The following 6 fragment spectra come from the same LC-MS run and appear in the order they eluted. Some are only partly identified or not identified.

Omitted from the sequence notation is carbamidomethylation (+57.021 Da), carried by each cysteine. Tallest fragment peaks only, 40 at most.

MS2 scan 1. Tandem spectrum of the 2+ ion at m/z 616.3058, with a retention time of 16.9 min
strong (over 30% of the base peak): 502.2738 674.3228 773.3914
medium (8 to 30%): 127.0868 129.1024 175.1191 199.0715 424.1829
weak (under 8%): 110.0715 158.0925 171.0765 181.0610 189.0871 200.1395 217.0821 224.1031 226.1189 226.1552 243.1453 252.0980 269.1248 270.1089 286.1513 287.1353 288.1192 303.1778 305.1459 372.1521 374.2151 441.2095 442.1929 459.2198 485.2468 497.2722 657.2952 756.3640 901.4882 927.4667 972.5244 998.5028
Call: ESAK[+43.0058]VGDQAQR
How sure: medium, 75%
Lower-ranked matches: [+43.0058]-ESAKVGDQAQR (very low, 20%)
Too few site-determining ions to place the modification firmly.
Protein's organism: Homo sapiens
Explained peaks under the best match: {"y1-NH3": 158.0925, "y1": 175.1191, "a2": 189.0871, "b2-H2O": 199.0715, "b2": 217.0821, "internal-AK[+43.0058]": 243.1453, "b3-H2O": 270.1089, "y2-NH3": 286.1513, "b3": 288.1192, "y2": 303.1778, "internal-GDQA": 372.1521, "y3": 374.2151, "b4-H2O": 441.2095, "b4-NH3": 442.1929, "b4": 459.2198, "y4-NH3": 485.2468, "y4": 502.2738, "y6-NH3": 657.2952, "y6": 674.3228, "y7-NH3": 756.3640, "y7": 773.3914, "y8-NH3": 927.4667, "y9-NH3": 998.5028}

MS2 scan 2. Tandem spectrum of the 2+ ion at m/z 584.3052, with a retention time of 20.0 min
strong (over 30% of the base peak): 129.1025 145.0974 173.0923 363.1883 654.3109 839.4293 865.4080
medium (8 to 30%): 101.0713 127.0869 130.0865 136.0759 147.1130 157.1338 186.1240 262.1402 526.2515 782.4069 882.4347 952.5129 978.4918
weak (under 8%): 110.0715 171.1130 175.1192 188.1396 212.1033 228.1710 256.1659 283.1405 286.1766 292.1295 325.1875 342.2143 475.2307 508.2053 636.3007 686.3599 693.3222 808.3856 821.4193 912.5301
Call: [+43.0058]-TAIGKAGYTDK
How sure: high, 99%
Chemical formula: C50H82N14O18
Backbone bonds with an ion: 8 of 10
Protein's organism: Homo sapiens
Explained peaks: {"y1-H2O": 129.1025, "y1-NH3": 130.0865, "immonium Y": 136.0759, "y1": 147.1130, "y2": 262.1402, "internal-AGY": 292.1295, "y3": 363.1883, "y4": 526.2515, "y6-H2O": 636.3007, "y6": 654.3109, "y7": 782.4069, "y8-H2O": 821.4193, "y8": 839.4293, "y9": 952.5129}

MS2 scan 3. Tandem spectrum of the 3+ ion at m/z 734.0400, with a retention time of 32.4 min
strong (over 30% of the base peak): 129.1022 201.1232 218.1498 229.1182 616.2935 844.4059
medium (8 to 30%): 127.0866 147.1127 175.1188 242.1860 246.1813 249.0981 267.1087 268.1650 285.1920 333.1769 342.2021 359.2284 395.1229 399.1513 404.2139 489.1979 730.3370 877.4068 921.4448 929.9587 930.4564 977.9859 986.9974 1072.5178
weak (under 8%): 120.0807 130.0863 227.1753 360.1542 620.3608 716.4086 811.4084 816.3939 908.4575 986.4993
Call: VELK[+43.0058]GTVRPANDFNPDADAK
How sure: medium, 80%
Lower-ranked matches: [+43.0058]-VELKGTVRPANDFNPDADAK (very low, 15%)
Too few site-determining ions to place the modification firmly.
Protein's organism: Homo sapiens
Explained peaks under the best match: {"immonium F": 120.0807, "y1-H2O": 129.1022, "y1-NH3": 130.0863, "y1": 147.1127, "a2": 201.1232, "y2": 218.1498, "b2": 229.1182, "internal-LK[+43.0058]": 285.1920, "y3": 333.1769, "b3": 342.2021, "internal-PDAD": 399.1513, "y4": 404.2139, "y6": 616.2935, "y7": 730.3370, "y16++": 844.4059, "y8": 877.4068, "y17-NH3++": 921.4448, "y17++": 929.9587, "y17++ 13C": 930.4564, "y18-NH3++": 977.9859, "y18++": 986.4993, "y18++ 13C": 986.9974}

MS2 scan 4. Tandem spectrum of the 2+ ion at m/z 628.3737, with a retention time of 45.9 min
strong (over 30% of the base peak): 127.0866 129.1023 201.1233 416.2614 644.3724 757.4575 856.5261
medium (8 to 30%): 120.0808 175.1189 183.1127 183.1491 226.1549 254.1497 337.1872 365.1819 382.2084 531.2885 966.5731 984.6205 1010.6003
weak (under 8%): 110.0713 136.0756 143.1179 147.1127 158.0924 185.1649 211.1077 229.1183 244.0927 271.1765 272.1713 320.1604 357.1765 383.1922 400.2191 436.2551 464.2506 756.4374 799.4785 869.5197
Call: [+43.0058]-EVKVLLDQLR
How sure: fairly high, 90%
Lower-ranked matches: EVK[+43.0058]VLLDQLR (very low, 10%)
Too few site-determining ions to place the modification firmly.
Chemical formula: C55H98N16O17
Backbone bonds with an ion: 7 of 9
Protein's organism: Homo sapiens
Explained peaks under the best match: {"y1-NH3": 158.0924, "y1": 175.1189, "internal-LD-CO": 201.1233, "internal-LD": 229.1183, "internal-DQ": 244.0927, "y2-NH3": 271.1765, "internal-LDQ": 357.1765, "b3-H2O": 382.2084, "b3-NH3": 383.1922, "b3": 400.2191, "y3": 416.2614, "y4": 531.2885, "y5": 644.3724, "y6": 757.4575, "y7": 856.5261, "y8": 984.6205}

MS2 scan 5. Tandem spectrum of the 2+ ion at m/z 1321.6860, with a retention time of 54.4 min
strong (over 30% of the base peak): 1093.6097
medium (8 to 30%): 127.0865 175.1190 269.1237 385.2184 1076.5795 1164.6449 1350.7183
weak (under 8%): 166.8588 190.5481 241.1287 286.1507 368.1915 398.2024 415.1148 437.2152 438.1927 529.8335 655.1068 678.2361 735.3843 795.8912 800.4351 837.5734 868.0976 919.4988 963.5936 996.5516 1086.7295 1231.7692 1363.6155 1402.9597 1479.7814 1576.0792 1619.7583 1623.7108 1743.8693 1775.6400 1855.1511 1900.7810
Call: [+43.0058]-KNVSINTVTYEWAPPVQNQALAR
How sure: fairly high, 90%
Chemical formula: C117H184N34O36
Backbone bonds with an ion: 9 of 22
Protein's organism: Homo sapiens
Explained peaks: {"y1": 175.1190, "b2-NH3": 269.1237, "b2": 286.1507, "b3-NH3": 368.1915, "b3": 385.2184, "y9": 996.5516, "y10-NH3": 1076.5795, "y10": 1093.6097, "y11": 1164.6449, "y12": 1350.7183, "y13": 1479.7814, "b15": 1743.8693}

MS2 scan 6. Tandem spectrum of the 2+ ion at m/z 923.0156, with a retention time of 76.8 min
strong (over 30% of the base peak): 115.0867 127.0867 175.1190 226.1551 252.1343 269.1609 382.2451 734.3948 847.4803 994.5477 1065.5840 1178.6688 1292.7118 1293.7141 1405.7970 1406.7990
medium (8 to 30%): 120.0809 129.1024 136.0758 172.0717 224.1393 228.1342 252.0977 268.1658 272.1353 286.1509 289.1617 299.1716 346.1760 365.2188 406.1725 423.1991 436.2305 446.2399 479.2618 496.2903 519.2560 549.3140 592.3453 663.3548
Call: [+43.0058]-GNPKLNLAFIANLFNR
How sure: fairly high, 90%
Lower-ranked matches: GNPK[+43.0058]LNLAFIANLFNR (very low, 10%)
Too few site-determining ions to place the modification firmly.
Chemical formula: C84H133N25O22
Backbone bonds with an ion: 12 of 15
Protein's organism: Homo sapiens
Explained peaks under the best match: {"immonium F": 120.0809, "y1": 175.1190, "internal-PK": 226.1551, "internal-LN": 228.1342, "y2-NH3": 272.1353, "y2": 289.1617, "internal-NLA": 299.1716, "b4-NH3": 423.1991, "y3": 436.2305, "internal-NLAF": 446.2399, "y4": 549.3140, "y5": 663.3548, "y6": 734.3948, "y7": 847.4803, "y8": 994.5477, "y9": 1065.5840, "y10": 1178.6688, "y11": 1292.7118, "y11 13C": 1293.7141, "y12": 1405.7970, "y12 13C": 1406.7990}

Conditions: The sample material stems from Homo sapiens. Conditions of this sample: clinical group: histologically normal; time: adult; material: CD4+ T cells; extract: SDS-PAGE gel protein fractionation; method: gel fractionation, LTQ Orbitrap Velos; fraction: 26. Proteins were digested with trypsin. Acquired with HCD fragmentation.